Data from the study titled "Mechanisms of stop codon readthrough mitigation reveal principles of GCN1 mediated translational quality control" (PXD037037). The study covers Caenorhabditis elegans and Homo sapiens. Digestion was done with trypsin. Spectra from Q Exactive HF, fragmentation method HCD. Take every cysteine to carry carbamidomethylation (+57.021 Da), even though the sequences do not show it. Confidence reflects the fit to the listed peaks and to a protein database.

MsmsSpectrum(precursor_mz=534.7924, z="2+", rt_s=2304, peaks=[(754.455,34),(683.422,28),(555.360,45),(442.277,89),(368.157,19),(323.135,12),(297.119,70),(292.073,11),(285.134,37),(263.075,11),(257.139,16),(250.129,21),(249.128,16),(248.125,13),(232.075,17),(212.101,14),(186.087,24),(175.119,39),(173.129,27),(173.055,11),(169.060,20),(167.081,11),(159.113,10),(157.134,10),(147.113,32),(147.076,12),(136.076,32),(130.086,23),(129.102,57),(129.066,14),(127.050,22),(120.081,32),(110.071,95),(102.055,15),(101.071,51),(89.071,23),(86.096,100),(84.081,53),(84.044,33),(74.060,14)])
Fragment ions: 175.119 y1 +R; 442.277 y4 +PAV; 555.360 y5 +L; 683.422 y6 +Q; 754.455 y7 +A; 169.060 b2-18; 297.119 b3-18; 368.157 b4-18; 102.055 a1; 84.044 imm E-18; 86.096 imm L/I; 101.071 imm Q
Call: EGQAQLPAVR
Certainty: 99%
Monoisotopic mass: 1067.5724 Da
Mass error: -2.0 ppm
Intensity explained: 45%
Cleavages seen: 5 of 9
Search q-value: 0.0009
From protein: Ubiquitin carboxyl-terminal hydrolase 36 (USP36, Q9P275)
Taxon: Homo sapiens
Neutral mass: 1067.570 Da
Residues the ladder does not order: E1-Q3, P7-V9